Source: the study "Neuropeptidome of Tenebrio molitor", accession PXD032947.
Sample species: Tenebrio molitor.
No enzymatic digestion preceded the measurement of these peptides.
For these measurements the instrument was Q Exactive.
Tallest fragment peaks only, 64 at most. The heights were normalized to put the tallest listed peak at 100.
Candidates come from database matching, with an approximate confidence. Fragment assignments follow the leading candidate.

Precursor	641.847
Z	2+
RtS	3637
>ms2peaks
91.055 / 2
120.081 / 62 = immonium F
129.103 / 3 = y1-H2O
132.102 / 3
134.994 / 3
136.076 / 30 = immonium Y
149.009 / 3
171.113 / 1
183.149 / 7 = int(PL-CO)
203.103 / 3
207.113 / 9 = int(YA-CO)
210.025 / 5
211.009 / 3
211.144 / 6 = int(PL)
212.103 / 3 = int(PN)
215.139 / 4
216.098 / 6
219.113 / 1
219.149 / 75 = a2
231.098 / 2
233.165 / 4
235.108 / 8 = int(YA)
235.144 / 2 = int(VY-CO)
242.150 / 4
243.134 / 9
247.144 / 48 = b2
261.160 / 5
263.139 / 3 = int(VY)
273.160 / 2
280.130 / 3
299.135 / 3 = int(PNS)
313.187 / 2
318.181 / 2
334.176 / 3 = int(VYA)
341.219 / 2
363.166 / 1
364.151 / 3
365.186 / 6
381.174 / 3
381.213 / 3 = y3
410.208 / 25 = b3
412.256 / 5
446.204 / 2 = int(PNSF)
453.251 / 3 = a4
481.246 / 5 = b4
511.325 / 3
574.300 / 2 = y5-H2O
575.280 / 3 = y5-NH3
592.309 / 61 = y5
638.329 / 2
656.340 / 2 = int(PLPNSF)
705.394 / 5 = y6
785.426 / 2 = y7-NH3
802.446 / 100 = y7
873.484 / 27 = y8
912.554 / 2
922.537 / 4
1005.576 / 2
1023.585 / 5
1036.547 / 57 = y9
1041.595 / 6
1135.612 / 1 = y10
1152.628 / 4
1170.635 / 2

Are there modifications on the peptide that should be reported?
Negative.

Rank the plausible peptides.
FVYAPLPNSFK - 99%

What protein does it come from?
Cytochrome c oxidase subunit 4 (GEV33_006598, A0A8J6LBT0), residues 130 to 140.

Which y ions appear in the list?
y3, y5, y6, y7, y8, y9 and y10.

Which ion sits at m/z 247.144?
The ion at m/z 247.144 is b2, corresponding to the first 2 residues (FV), charge 1+.